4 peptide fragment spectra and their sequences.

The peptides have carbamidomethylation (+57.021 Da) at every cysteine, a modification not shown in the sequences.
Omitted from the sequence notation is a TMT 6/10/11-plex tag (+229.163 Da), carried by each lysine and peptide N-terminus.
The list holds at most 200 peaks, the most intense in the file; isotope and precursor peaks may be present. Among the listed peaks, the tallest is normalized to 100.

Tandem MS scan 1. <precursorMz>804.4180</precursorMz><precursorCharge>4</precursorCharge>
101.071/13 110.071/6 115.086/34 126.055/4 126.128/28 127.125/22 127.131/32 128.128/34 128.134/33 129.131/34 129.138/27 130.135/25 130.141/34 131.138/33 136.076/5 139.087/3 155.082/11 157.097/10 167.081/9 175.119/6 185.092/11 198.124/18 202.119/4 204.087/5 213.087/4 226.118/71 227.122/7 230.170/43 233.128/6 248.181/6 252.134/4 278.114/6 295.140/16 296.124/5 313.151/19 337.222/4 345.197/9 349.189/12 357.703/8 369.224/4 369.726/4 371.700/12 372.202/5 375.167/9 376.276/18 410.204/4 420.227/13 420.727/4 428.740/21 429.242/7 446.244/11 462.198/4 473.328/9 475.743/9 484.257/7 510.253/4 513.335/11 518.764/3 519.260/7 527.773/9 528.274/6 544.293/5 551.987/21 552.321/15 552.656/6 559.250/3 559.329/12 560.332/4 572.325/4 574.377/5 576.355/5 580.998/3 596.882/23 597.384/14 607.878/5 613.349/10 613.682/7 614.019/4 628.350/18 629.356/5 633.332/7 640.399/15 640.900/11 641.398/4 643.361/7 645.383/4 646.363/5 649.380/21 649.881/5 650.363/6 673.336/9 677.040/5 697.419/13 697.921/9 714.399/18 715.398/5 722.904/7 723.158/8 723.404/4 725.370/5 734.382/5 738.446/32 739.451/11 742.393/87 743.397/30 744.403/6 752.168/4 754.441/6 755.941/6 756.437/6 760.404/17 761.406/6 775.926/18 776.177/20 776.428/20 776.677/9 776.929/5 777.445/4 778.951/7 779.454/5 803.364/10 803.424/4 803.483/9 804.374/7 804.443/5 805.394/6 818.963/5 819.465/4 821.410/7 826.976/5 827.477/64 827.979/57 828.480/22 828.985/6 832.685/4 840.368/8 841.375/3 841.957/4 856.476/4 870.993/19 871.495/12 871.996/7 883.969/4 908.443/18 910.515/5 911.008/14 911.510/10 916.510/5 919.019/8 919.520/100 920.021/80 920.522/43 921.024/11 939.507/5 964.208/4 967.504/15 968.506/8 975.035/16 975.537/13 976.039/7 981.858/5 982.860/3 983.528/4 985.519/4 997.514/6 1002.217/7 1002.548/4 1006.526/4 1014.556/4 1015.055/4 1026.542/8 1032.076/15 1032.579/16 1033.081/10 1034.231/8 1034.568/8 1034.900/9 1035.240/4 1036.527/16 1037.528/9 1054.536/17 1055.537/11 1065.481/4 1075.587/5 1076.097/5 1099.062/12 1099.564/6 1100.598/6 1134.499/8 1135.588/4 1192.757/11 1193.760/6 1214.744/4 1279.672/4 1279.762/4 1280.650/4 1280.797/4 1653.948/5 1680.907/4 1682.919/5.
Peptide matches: {"DTLS(ph)NPQSPQPSPYNSPKPQHK": 0.98}
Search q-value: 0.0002
Neutral mass: 3213.643 Da
Order not fixed by the main ion series: S4-N5, P6-Q7, P9-Q10, P17-K18, P19-Q20
Ions assigned: [(376.276, "y1+"), (513.335, "y2+"), (738.446, "y4+"), (1192.757, "y6+"), (596.882, "y6++"), (640.399, "y7++"), (697.419, "y8++"), (778.951, "y9++"), (1653.948, "y10+"), (827.477, "y10++"), (551.987, "y10+++"), (870.993, "y11++"), (580.998, "y11+++"), (919.520, "y12++"), (613.349, "y12+++"), (1032.076, "y14++"), (1075.587, "y15++"), (345.197, "b1+"), (446.244, "b2+"), (559.329, "b3+"), (840.368, "b5+"), (1065.481, "b7+"), (818.963, "y10-NH3++"), (910.515, "y12-H2O++"), (911.008, "y12-NH3++"), (975.035, "y13-NH3++"), (628.350, "b4-H3PO4+"), (742.393, "b5-H3PO4+"), (967.504, "b7-H3PO4+"), (1054.536, "b8-H3PO4+"), (1134.499, "b8-H2O+"), (157.097, "int SP-CO"), (167.081, "int SP-H2O"), (185.092, "int SP"), (198.124, "int PQ-CO"), (226.118, "int PQ"), (278.114, "int YN"), (295.140, "int PQS-H2O"), (313.151, "int PQS"), (375.167, "int PYN"), (410.204, "int PQSP"), (462.198, "int SPYN"), (559.250, "int PSPYN"), (916.510, "int PYNSPK"), (101.071, "Q immonium"), (110.071, "H immonium"), (136.076, "Y immonium"), (230.170, "intact tag"), (126.128, "reporter"), (127.125, "reporter"), (127.131, "reporter"), (128.128, "reporter"), (128.134, "reporter"), (129.131, "reporter"), (129.138, "reporter"), (130.135, "reporter"), (130.141, "reporter"), (131.138, "reporter"), (227.122, "int PQ M+1"), (552.321, "y10+++ M+1"), (552.656, "y10+++ M+2"), (560.332, "b3+ M+1"), (597.384, "y6++ M+1"), (613.682, "y12+++ M+1"), (614.019, "y12+++ M+2"), (629.356, "b4-H3PO4+ M+1"), (640.900, "y7++ M+1"), (641.398, "y7++ M+2"), (697.921, "y8++ M+1"), (739.451, "y4+ M+1"), (743.397, "b5-H3PO4+ M+1"), (744.403, "b5-H3PO4+ M+2"), (779.454, "y9++ M+1"), (819.465, "y10-NH3++ M+1"), (827.979, "y10++ M+1"), (828.480, "y10++ M+2"), (828.985, "y10++ M+3"), (841.375, "b5+ M+1"), (871.495, "y11++ M+1"), (871.996, "y11++ M+2"), (911.510, "y12-NH3++ M+1"), (920.021, "y12++ M+1"), (920.522, "y12++ M+2"), (921.024, "y12++ M+3"), (968.506, "b7-H3PO4+ M+1"), (975.537, "y13-NH3++ M+1"), (976.039, "y13-NH3++ M+2"), (1032.579, "y14++ M+1"), (1033.081, "y14++ M+2"), (1055.537, "b8-H3PO4+ M+1"), (1076.097, "y15++ M+1"), (1193.760, "y6+ M+1")]

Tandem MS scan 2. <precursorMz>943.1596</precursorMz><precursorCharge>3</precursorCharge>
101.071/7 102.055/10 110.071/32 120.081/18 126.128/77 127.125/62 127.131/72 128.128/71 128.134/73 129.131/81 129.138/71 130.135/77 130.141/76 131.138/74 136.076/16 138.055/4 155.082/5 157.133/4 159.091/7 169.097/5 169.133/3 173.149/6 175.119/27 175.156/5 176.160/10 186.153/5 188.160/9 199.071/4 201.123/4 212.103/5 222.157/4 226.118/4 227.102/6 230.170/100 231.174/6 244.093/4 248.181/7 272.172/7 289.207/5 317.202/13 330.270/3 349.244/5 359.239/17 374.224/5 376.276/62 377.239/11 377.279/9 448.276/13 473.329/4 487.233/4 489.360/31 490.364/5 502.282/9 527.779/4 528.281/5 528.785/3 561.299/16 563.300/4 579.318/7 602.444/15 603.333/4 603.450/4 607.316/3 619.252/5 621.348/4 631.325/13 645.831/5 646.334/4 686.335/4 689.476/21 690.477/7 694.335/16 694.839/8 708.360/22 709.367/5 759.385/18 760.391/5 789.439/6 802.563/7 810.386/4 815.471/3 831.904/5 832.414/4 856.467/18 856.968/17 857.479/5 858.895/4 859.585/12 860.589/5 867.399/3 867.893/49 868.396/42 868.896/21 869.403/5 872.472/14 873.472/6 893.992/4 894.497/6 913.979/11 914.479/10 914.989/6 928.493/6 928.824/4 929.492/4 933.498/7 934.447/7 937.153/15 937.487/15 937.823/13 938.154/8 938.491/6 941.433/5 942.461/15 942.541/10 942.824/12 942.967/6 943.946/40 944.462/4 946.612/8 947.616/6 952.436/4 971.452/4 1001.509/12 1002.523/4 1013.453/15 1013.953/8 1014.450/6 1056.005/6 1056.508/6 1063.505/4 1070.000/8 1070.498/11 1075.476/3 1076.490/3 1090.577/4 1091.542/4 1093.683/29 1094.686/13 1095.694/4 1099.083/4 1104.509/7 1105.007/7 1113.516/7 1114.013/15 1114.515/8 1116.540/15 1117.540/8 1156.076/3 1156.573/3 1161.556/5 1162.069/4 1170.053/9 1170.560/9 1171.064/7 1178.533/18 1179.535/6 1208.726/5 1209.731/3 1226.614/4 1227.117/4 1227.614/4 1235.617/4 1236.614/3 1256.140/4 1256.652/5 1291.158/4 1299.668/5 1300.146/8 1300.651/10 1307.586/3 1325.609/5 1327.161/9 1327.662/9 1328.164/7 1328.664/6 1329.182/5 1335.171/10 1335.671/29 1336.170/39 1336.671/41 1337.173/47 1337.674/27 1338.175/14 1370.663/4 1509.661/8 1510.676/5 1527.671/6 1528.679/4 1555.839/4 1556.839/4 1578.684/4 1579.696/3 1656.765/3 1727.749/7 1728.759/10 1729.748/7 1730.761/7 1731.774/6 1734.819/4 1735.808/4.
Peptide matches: {"SGQEQIEDRDTMDFSGLSLIK": 0.99}
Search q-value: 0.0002
Neutral mass: 2826.457 Da
Order not fixed by the main ion series: T11-M12
Ions assigned: [(376.276, "y1+"), (489.360, "y2+"), (602.444, "y3+"), (689.476, "y4+"), (802.563, "y5+"), (859.585, "y6+"), (946.612, "y7+"), (1093.683, "y8+"), (1555.839, "y12+"), (856.467, "y13++"), (913.979, "y14++"), (1099.083, "y17++"), (1256.140, "y20++"), (317.202, "b1+"), (374.224, "b2+"), (502.282, "b3+"), (631.325, "b4+"), (759.385, "b5+"), (872.472, "b6+"), (1001.509, "b7+"), (1116.540, "b8+"), (694.335, "b10++"), (810.386, "b12++"), (867.893, "b13++"), (941.433, "b14++"), (1013.453, "b16++"), (1070.000, "b17++"), (1113.516, "b18++"), (1170.053, "b19++"), (858.895, "b13-H2O++"), (1104.509, "b18-H2O++"), (289.207, "a1+"), (603.333, "a4+"), (937.153, "precursor-H2O+++"), (201.123, "int LS"), (101.071, "Q immonium"), (102.055, "E immonium"), (120.081, "F immonium"), (230.170, "intact tag"), (126.128, "reporter"), (127.125, "reporter"), (127.131, "reporter"), (128.128, "reporter"), (128.134, "reporter"), (129.131, "reporter"), (129.138, "reporter"), (130.135, "reporter"), (130.141, "reporter"), (131.138, "reporter"), (231.174, "intact tag M+1"), (377.279, "y1+ M+1"), (490.364, "y2+ M+1"), (603.450, "y3+ M+1"), (690.477, "y4+ M+1"), (694.839, "b10++ M+1"), (760.391, "b5+ M+1"), (856.968, "y13++ M+1"), (860.589, "y6+ M+1"), (868.396, "b13++ M+1"), (868.896, "b13++ M+2"), (869.403, "b13++ M+3"), (873.472, "b6+ M+1"), (914.479, "y14++ M+1"), (914.989, "y14++ M+2"), (937.487, "precursor-H2O+++ M+1"), (937.823, "precursor-H2O+++ M+2"), (938.154, "precursor-H2O+++ M+3"), (947.616, "y7+ M+1"), (1013.953, "b16++ M+1"), (1014.450, "b16++ M+2"), (1070.498, "b17++ M+1"), (1094.686, "y8+ M+1"), (1095.694, "y8+ M+2"), (1105.007, "b18-H2O++ M+1"), (1114.013, "b18++ M+1"), (1114.515, "b18++ M+2"), (1117.540, "b8+ M+1"), (1170.560, "b19++ M+1"), (1171.064, "b19++ M+2"), (1256.652, "y20++ M+1"), (1556.839, "y12+ M+1")]

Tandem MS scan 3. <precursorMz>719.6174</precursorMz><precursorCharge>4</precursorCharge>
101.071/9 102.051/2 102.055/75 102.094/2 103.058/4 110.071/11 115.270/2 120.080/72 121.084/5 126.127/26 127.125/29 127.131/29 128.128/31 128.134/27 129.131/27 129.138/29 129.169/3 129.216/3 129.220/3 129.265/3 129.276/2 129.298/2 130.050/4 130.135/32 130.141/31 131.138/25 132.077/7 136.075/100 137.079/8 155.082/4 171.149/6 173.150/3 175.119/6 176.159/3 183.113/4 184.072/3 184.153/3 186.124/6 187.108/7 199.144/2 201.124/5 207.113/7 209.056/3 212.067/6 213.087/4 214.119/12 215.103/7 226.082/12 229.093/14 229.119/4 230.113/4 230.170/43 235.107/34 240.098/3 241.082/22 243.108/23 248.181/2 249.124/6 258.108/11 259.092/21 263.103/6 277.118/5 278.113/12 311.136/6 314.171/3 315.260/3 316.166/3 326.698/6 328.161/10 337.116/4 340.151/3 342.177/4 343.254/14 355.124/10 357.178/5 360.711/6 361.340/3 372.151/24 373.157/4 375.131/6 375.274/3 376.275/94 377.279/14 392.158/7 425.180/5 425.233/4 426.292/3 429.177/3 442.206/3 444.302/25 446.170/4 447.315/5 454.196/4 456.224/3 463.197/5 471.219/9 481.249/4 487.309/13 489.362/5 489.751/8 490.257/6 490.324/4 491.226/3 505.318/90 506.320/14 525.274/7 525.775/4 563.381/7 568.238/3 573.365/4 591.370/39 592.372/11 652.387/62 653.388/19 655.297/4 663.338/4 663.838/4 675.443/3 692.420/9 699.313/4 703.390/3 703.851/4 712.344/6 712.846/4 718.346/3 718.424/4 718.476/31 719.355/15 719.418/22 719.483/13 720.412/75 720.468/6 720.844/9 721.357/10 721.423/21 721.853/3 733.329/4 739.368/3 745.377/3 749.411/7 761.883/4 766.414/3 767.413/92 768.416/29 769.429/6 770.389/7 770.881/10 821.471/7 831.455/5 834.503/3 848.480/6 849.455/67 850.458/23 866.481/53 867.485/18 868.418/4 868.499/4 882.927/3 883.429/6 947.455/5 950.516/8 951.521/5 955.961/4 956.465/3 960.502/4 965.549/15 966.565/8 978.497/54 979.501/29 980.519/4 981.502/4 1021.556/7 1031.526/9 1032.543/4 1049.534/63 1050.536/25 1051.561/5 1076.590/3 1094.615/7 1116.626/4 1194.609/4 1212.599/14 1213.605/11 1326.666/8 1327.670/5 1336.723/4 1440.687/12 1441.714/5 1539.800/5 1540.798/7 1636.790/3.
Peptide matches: {"LTFEEEAYNNVNQEVVDFEK": 0.99}
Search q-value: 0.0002
Neutral mass: 2874.440 Da
Order not fixed by the main ion series: V11-E14
Ions assigned: [(376.275, "y1+"), (505.318, "y2+"), (652.387, "y3+"), (326.698, "y3++"), (767.413, "y4+"), (866.481, "y5+"), (965.549, "y6+"), (343.254, "b1+"), (444.302, "b2+"), (591.370, "b3+"), (849.455, "b5+"), (978.497, "b6+"), (1049.534, "b7+"), (1212.599, "b8+"), (1440.687, "b10+"), (487.309, "y2-H2O+"), (425.233, "y5-NH3++"), (1076.590, "y7-H2O+"), (426.292, "b2-H2O+"), (573.365, "b3-H2O+"), (1031.526, "b7-H2O+"), (315.260, "a1+"), (563.381, "a3+"), (171.149, "int VV-CO"), (186.124, "int NV-CO"), (187.108, "int VD-CO"), (199.144, "int VV"), (201.124, "int EV-CO"), (207.113, "int AY-CO"), (214.119, "int NV"), (215.103, "int VD"), (229.093, "int NN"), (229.119, "int EV"), (230.113, "int QE-CO"), (235.107, "int AY"), (240.098, "int QE-H2O"), (241.082, "int EE-H2O"), (243.108, "int NQ"), (249.124, "int TF"), (258.108, "int QE"), (259.092, "int EE"), (263.103, "int DF"), (277.118, "int FE"), (278.113, "int YN"), (314.171, "int VVD"), (328.161, "int NNV"), (342.177, "int VNQ"), (357.178, "int QEV"), (372.151, "int NQE"), (392.158, "int YNN"), (442.206, "int NNVN"), (463.197, "int AYNN"), (471.219, "int VNQE"), (491.226, "int YNNV"), (101.071, "Q immonium"), (102.055, "E immonium"), (120.080, "F immonium"), (136.075, "Y immonium"), (230.170, "intact tag"), (126.127, "reporter"), (127.125, "reporter"), (127.131, "reporter"), (128.128, "reporter"), (128.134, "reporter"), (129.131, "reporter"), (129.138, "reporter"), (130.135, "reporter"), (130.141, "reporter"), (131.138, "reporter"), (103.058, "E immonium M+1"), (121.084, "F immonium M+1"), (137.079, "Y immonium M+1"), (373.157, "int NQE M+1"), (377.279, "y1+ M+1"), (506.320, "y2+ M+1"), (592.372, "b3+ M+1"), (653.388, "y3+ M+1"), (768.416, "y4+ M+1"), (850.458, "b5+ M+1"), (867.485, "y5+ M+1"), (979.501, "b6+ M+1"), (1050.536, "b7+ M+1"), (1213.605, "b8+ M+1")]

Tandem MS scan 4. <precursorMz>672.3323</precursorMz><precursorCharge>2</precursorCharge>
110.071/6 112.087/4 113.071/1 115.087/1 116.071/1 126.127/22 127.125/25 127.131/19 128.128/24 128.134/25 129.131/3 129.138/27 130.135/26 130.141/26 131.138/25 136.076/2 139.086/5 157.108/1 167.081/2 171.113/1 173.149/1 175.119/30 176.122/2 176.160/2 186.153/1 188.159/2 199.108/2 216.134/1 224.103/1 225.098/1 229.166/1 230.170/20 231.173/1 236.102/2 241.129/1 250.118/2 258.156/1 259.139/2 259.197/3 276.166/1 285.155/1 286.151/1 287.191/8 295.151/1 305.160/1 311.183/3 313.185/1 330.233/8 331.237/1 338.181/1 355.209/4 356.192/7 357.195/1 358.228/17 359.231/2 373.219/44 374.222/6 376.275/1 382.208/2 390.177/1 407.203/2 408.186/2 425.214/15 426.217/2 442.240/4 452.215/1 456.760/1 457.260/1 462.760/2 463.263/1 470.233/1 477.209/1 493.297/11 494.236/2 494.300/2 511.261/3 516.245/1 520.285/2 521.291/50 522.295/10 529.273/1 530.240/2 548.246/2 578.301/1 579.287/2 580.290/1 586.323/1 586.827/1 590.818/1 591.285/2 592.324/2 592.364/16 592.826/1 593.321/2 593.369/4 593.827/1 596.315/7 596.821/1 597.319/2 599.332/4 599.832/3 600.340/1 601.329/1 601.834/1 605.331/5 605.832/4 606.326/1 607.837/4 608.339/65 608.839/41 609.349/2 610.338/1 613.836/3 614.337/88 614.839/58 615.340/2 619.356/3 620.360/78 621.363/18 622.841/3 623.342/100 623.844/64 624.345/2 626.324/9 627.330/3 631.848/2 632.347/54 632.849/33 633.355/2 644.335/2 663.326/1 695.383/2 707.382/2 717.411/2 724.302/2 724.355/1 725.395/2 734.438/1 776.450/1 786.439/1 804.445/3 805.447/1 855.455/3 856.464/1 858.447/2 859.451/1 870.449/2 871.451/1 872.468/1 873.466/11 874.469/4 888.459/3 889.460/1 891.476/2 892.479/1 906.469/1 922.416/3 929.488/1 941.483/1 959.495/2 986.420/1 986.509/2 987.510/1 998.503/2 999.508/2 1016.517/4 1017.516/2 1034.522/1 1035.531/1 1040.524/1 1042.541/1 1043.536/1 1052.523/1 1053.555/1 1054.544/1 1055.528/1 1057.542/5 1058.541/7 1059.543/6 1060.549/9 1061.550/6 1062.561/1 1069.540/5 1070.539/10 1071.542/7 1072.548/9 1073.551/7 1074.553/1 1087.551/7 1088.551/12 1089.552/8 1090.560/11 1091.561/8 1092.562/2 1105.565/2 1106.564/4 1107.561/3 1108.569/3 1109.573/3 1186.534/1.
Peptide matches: {"GAYVPSS(ph)PTR": 0.99}
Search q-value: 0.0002
Neutral mass: 1342.650 Da
Order not fixed by the main ion series: none
Ions assigned: [(175.119, "y1+"), (276.166, "y2+"), (373.219, "y3+"), (724.302, "y6+"), (287.191, "b1+"), (358.228, "b2+"), (521.291, "b3+"), (620.360, "b4+"), (717.411, "b5+"), (804.445, "b6+"), (157.108, "y1-H2O+"), (258.156, "y2-H2O+"), (259.139, "y2-NH3+"), (355.209, "y3-H2O+"), (356.192, "y3-NH3+"), (442.240, "y4-H3PO4+"), (529.273, "y5-H3PO4+"), (626.324, "y6-H3PO4+"), (725.395, "y7-H3PO4+"), (888.459, "y8-H3PO4+"), (959.495, "y9-H3PO4+"), (786.439, "b6-H2O+"), (873.466, "b7-H3PO4+"), (259.197, "a1+"), (330.233, "a2+"), (493.297, "a3+"), (592.364, "a4+"), (776.450, "a6+"), (623.342, "precursor-H3PO4++"), (663.326, "precursor-H2O++"), (171.113, "int PT-CO"), (199.108, "int PT"), (112.087, "R-NH3 immonium"), (136.076, "Y immonium"), (230.170, "intact tag"), (126.127, "reporter"), (127.125, "reporter"), (127.131, "reporter"), (128.128, "reporter"), (128.134, "reporter"), (129.131, "reporter"), (129.138, "reporter"), (130.135, "reporter"), (130.141, "reporter"), (131.138, "reporter"), (176.122, "y1+ M+1"), (231.173, "intact tag M+1"), (331.237, "a2+ M+1"), (357.195, "y3-NH3+ M+1"), (359.231, "b2+ M+1"), (374.222, "y3+ M+1"), (494.300, "a3+ M+1"), (522.295, "b3+ M+1"), (593.369, "a4+ M+1"), (621.363, "b4+ M+1"), (623.844, "precursor-H3PO4++ M+1"), (624.345, "precursor-H3PO4++ M+2"), (627.330, "y6-H3PO4+ M+1"), (805.447, "b6+ M+1"), (874.469, "b7-H3PO4+ M+1"), (889.460, "y8-H3PO4+ M+1")]

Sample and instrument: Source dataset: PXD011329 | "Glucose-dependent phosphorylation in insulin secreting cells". The analysed material came from Rattus norvegicus. Digest: trypsin. Data acquired on LTQ Orbitrap Elite.